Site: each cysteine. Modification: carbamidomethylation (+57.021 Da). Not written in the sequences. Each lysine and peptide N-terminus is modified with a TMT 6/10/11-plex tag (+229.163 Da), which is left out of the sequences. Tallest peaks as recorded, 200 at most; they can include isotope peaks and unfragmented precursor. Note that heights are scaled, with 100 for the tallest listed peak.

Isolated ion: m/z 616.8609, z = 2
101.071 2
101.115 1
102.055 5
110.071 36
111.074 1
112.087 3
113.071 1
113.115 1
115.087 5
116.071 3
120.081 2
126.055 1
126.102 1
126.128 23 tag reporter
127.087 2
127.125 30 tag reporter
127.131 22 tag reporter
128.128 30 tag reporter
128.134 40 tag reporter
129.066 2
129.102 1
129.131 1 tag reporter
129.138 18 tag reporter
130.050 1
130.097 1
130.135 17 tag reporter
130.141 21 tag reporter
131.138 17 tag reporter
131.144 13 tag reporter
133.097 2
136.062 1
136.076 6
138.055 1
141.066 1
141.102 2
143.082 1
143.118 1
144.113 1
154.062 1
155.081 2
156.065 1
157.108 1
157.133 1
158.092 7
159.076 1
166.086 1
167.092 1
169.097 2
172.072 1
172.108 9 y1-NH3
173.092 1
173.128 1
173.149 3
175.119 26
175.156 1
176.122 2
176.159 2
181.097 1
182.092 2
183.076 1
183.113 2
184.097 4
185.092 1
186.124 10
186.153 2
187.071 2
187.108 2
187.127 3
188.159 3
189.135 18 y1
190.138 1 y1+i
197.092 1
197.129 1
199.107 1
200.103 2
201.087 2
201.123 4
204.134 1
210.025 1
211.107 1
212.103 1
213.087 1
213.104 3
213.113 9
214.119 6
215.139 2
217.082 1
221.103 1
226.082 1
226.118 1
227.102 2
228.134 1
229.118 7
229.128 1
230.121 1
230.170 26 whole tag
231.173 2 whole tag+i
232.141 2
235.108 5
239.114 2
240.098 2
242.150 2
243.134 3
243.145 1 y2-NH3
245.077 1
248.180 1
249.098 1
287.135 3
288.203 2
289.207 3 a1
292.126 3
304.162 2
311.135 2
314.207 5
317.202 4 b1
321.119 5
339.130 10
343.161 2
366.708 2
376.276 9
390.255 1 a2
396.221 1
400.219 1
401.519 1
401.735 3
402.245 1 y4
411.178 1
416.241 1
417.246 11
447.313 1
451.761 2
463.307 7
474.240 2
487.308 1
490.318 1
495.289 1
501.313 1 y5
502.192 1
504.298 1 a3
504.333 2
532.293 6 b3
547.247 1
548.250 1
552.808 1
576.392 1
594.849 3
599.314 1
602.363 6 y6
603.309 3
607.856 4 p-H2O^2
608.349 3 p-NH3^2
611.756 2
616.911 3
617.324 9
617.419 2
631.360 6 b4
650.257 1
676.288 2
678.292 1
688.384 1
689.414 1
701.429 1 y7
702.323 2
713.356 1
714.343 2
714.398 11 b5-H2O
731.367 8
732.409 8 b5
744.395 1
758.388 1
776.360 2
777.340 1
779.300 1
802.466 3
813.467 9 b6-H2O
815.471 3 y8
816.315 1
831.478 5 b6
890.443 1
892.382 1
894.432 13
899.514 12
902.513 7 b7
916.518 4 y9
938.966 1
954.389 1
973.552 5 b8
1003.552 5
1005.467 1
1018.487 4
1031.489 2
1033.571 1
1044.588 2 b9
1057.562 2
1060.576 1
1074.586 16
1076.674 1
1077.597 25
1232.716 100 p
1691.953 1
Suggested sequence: STNVTVAAAR[Methyl]
Estimated confidence: probable
Formula: C49[13C]4H94N15[15N]O17
Theoretical neutral mass: 1231.7087 Da
Protein: DBIRD complex subunit ZNF326 (ZNF326, Q5BKZ1)
Protein positions: 226-235
Taxon: Homo sapiens
Neutral mass: 1231.707 Da
Order taken from the database: none

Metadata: This one is from Homo sapiens. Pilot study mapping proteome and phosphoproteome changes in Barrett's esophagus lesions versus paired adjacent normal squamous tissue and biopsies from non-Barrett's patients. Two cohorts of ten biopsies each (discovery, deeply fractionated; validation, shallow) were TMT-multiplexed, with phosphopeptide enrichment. Conditions of this sample: material: esophageal biopsy; multiplexed: Barrett's esophagus, paired adjacent normal and non-Barrett's control biopsies. Protein cleavage by trypsin. Spectra were acquired on Q Exactive HF-X. Fragment peaks have been charge-reduced to 1+ wherever their charge could be determined.